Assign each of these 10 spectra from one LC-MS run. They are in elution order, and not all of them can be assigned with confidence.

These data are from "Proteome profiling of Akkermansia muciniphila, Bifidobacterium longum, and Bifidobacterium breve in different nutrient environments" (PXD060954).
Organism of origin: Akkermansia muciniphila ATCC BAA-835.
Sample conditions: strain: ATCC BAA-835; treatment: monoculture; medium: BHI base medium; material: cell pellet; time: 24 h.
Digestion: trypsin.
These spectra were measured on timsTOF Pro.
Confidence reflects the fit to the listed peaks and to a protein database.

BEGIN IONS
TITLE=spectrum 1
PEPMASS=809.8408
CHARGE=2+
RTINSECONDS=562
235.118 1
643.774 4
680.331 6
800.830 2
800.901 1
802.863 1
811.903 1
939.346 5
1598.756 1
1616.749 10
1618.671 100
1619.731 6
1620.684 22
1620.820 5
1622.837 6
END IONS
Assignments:
939.346 y8
643.774 y11²⁺
680.331 b7
800.830 precursor-H2O²⁺
1618.671 precursor
Candidate: SGSTPHLPAC[Carbamidomethyl]SC[Carbamidomethyl]C[Carbamidomethyl]GK
Certainty: 0.60
Runners-up: nothing close

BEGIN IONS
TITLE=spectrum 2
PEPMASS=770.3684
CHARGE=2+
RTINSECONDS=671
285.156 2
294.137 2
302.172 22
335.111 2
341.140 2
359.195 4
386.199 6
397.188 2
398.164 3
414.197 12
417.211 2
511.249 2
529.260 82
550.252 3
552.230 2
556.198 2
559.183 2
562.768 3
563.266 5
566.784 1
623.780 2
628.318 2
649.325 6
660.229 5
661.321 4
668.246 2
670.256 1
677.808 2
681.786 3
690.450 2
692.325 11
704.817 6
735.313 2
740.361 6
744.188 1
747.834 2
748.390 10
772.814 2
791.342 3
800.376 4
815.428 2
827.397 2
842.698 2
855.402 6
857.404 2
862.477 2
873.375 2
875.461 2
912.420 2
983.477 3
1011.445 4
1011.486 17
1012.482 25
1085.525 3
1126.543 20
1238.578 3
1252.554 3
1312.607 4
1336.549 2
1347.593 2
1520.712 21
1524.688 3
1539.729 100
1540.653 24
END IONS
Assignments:
550.252 y5
649.325 y6
748.390 y7
559.183 b6-NH3
660.229 b7-NH3
Candidate: MSDANGTIVVSSNSR at M+2
Certainty: 0.55
Runners-up: nothing close

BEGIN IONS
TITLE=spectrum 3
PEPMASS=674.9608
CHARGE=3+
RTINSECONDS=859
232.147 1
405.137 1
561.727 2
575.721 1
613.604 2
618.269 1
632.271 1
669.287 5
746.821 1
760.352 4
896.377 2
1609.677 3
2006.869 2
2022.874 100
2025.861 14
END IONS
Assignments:
760.352 y7
1609.677 y16
669.287 precursor-NH3³⁺
2022.874 precursor
Candidate: ADNINQDAAGAAIIDQGDGR plus a calcium ion in place of two protons (+37.947 Da), site not determined
Certainty: 0.40
Runners-up: nothing close

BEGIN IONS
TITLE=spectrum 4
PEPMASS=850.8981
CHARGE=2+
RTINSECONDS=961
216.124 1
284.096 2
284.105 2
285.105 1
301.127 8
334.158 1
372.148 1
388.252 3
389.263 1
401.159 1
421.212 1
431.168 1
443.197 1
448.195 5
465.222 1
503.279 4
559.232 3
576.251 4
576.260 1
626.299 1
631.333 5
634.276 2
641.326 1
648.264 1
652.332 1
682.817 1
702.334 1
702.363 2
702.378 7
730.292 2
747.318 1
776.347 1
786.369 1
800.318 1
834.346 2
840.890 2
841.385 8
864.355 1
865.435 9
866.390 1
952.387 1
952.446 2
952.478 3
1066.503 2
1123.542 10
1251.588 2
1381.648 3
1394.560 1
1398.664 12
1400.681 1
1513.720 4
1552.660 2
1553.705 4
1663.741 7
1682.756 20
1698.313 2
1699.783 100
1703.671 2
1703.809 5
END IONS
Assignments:
388.252 y3
503.279 y4
631.333 y5
702.378 y6
865.435 y7
952.478 y8
1066.503 y9
1123.542 y10
1251.588 y11
626.299 y11²⁺
1398.664 y12
301.127 b2
448.195 b3
576.260 b4
747.318 b6
834.346 b7
1552.660 b13
1381.648 y12-NH3
284.105 b2-NH3
431.168 b3-NH3
559.232 b4-NH3
730.292 b6-NH3
840.890 precursor-H2O²⁺
841.385 precursor-NH3²⁺
372.148 int. QDQ
Candidate: WNFQGNSYAQDQLK at M+2
Certainty: 0.99
Runners-up: nothing close
Formula: C76H107N21O24; Cleavages seen: 11 of 13

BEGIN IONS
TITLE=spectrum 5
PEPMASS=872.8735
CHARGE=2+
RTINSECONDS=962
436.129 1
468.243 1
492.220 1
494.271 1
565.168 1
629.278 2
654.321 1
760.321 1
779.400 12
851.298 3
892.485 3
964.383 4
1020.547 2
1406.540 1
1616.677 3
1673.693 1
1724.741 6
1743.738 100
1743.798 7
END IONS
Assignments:
492.220 y4
629.278 y5
760.321 y6
1406.540 y11
1616.677 y13
1673.693 y14
468.243 b5
654.321 b6
Candidate: AGPIEWDSEMHGMER
Certainty: 0.90
Runners-up: nothing close
Formula: C73H109N21O25S2; Cleavages seen: 8 of 14

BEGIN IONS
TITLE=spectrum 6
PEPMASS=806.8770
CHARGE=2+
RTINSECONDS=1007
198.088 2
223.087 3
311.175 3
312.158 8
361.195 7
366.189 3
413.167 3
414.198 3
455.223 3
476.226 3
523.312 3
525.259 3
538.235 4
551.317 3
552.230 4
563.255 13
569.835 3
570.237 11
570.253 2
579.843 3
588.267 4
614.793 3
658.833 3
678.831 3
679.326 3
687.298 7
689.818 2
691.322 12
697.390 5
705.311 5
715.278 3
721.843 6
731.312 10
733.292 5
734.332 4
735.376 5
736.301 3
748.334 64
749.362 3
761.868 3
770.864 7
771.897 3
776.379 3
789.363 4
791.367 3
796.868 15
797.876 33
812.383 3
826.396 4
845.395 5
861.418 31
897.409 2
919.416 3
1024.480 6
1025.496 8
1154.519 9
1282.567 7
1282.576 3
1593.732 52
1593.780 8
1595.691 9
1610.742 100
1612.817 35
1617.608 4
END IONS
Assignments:
361.195 y2
476.226 y3
563.255 y4
748.334 y6
861.418 y7
1024.480 y8
1282.567 y10
731.312 y6-NH3
312.158 b3-NH3
570.237 b5-NH3
845.395 b7-H2O
796.868 precursor-H2O²⁺
1610.742 precursor
Candidate: QTVEEYIGQSDWR at M+2
Certainty: 0.99
Runners-up: nothing close
Formula: C70H103N19O25; Cleavages seen: 7 of 12

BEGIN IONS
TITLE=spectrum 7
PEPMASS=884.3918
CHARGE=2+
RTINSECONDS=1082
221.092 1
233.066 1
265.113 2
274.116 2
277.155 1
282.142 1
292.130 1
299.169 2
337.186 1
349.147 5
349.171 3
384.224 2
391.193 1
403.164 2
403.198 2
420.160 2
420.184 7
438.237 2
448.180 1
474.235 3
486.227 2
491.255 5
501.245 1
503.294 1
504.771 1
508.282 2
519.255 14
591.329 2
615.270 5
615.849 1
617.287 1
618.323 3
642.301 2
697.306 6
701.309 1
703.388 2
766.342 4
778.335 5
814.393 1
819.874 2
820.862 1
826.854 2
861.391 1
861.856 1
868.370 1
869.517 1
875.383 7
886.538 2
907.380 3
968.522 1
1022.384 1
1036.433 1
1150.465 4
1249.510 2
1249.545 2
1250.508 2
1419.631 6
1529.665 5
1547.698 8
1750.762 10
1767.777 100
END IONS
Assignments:
349.171 y3
486.227 y4
615.270 y5
778.335 y6
907.380 y7
1036.433 y8
1150.465 y9
1249.545 y10
1547.698 y13
221.092 b2
349.147 b3
420.184 b4
519.255 b5
618.323 b6
1419.631 b12
1529.665 y13-H2O
403.164 b4-NH3
501.245 b5-H2O
701.309 b12-H2O²⁺
875.383 precursor-H2O²⁺
1767.777 precursor
299.169 int. QAV
384.224 int. AVVN
Candidate: GYQAVVNEEYEHDSK
Certainty: 0.99
Runners-up: nothing close
Formula: C76H110N20O29; Cleavages seen: 11 of 14

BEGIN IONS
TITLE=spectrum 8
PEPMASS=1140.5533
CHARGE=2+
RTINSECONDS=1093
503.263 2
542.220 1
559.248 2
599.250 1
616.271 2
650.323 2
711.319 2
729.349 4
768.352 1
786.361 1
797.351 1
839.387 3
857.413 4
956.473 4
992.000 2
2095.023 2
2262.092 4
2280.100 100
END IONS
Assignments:
503.263 y6
650.323 y7
797.351 y8
2095.023 y24
559.248 b6
616.271 b7
729.349 b8
786.361 b9
857.413 b10
956.473 b11
542.220 b6-NH3
599.250 b7-NH3
768.352 b9-H2O
839.387 b10-H2O
2280.100 precursor
Candidate: NANTGTGIGAVAGGLTGAM[Oxidation]FGGGNAK
Certainty: 0.90
Runners-up: nothing close
Formula: C94H154N30O34S; Cleavages seen: 10 of 25

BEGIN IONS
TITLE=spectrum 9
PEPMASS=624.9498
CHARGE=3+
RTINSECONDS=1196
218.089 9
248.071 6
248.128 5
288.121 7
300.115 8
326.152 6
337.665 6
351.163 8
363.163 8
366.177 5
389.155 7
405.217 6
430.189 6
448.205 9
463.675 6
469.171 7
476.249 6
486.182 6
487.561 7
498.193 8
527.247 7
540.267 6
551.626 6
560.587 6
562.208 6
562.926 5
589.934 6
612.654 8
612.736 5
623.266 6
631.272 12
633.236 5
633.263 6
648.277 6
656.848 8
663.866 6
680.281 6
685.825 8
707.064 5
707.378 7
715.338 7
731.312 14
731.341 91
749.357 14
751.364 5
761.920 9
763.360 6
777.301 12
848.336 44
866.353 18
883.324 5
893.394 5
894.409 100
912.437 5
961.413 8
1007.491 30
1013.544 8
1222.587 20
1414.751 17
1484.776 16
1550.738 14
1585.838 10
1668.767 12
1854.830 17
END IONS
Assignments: no ion series assigned
Candidate: none found

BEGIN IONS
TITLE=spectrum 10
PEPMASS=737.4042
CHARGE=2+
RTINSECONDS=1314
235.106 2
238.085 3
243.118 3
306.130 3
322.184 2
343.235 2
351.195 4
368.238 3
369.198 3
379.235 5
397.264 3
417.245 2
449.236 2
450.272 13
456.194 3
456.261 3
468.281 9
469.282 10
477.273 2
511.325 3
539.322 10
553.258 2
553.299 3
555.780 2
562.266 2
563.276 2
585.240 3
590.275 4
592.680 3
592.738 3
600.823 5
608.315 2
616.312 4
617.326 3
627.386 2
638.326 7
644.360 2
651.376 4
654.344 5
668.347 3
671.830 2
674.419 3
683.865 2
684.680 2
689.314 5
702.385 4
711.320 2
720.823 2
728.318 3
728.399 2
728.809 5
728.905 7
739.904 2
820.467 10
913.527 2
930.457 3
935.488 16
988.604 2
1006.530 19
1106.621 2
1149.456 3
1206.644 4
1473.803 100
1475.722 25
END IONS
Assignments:
820.467 y7
935.488 y8
1006.530 y9
553.299 y10²⁺
1206.644 y11
468.281 b5
539.322 b6
654.344 b7
644.360 y12-H2O²⁺
450.272 b5-H2O
511.325 a6
728.399 precursor-H2O²⁺
1473.803 precursor
Candidate: APVTVAN[Deamidated]FLNLASR
Certainty: 0.85
Runners-up: nothing close
Formula: C66H108N18O20; Cleavages seen: 5 of 13